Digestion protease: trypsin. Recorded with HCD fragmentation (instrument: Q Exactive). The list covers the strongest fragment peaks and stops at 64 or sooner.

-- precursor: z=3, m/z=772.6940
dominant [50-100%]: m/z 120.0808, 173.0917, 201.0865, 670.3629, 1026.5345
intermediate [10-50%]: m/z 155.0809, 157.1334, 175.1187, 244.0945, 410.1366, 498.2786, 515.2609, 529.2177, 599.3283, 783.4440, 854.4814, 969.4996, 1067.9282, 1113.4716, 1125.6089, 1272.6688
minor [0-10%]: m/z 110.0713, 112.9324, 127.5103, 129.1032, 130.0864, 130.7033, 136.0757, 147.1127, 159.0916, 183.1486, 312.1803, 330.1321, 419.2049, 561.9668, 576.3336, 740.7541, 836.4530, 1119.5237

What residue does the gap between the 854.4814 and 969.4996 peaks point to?
A residue mass of 115.0269, that of aspartate (D), matches the observed gap of 115.0182.

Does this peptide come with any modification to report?
Yes, this peptide carries oxidation on M8.

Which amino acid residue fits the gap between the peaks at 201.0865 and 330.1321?
A residue mass of 129.0426, that of glutamate (E), matches the observed gap of 129.0456.

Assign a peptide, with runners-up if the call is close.
  AEEGTFDM(+15.99)FFVGDALATSVHR [99%]

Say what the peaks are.
| m/z | ion |
|---|---|
| 175.12 | y1+ |
| 312.18 | y2+ |
| 498.28 | y4+ |
| 599.33 | y5+ |
| 670.36 | y6+ |
| 783.44 | y7+ |
| 854.48 | y8+ |
| 969.50 | y9+ |
| 1026.53 | y10+ |
| 1125.61 | y11+ |
| 1272.67 | y12+ |
| 201.09 | b2+ |
| 330.13 | b3+ |
| 173.09 | a2+ |
| 244.09 | int. GDA |
| 410.14 | int. FDM(+15.99) |
| 110.07 | imm. H |
| 120.08 | imm. F |

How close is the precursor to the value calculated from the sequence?
Referenced to the computed m/z of 772.6916, the error is +3.2 ppm.

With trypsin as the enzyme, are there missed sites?
None.

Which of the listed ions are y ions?
y1, y2, y4, y5, y6, y7, y8, y9, y10, y11 and y12.